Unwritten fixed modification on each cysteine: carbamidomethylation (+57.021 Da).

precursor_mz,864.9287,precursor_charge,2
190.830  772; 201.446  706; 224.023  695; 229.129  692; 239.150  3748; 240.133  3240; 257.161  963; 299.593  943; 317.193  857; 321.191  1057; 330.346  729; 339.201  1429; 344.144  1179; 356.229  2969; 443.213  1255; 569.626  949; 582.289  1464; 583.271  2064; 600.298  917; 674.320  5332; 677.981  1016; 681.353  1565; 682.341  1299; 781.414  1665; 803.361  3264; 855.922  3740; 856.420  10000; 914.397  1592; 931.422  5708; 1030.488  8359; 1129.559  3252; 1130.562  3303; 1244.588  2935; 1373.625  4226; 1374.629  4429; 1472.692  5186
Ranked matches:
- QKVEDVVQEGGNEAAR [99%]
Theoretical neutral mass: 1727.8438 Da | Error: -0.6 ppm | Share of listed intensity explained: 93% | Backbone bonds with an ion: 9 of 15 | Protein match: Maintenance of telomere capping protein 1 (CTHT_0074470, G0SI47) | Position in protein: 493-508 | Taxon: Chaetomium thermophilum | Precursor neutral mass: 1727.843 Da
Annotated peaks:
- 317.193: y3
- 674.320: y7
- 803.361: y8
- 931.422: y9
- 1030.488: y10
- 1129.559: y11
- 1244.588: y12
- 1373.625: y13
- 1472.692: y14
- 257.161: b2
- 356.229: b3
- 600.298: b5
- 229.129: y2-17
- 914.397: y9-17
- 239.150: b2-18
- 240.133: b2-17
- 339.201: b3-17
- 582.289: b5-18
- 583.271: b5-17
- 681.353: b6-18
- 682.341: b6-17
- 781.414: b7-17
- 855.922: precursor-18^2+
- 856.420: precursor-17^2+
- 344.144: int(VED)
- 443.213: int(VEDV)
- 1130.562: y11 13C
- 1374.629: y13 13C

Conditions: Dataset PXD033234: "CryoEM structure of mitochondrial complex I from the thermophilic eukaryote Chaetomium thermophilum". The sample under study is from Thermochaetoides thermophila. Recorded for this sample: material: purified mitochondrial complex I. Cleaved with trypsin. Note that the data were acquired on Orbitrap Fusion Lumos with HCD fragmentation.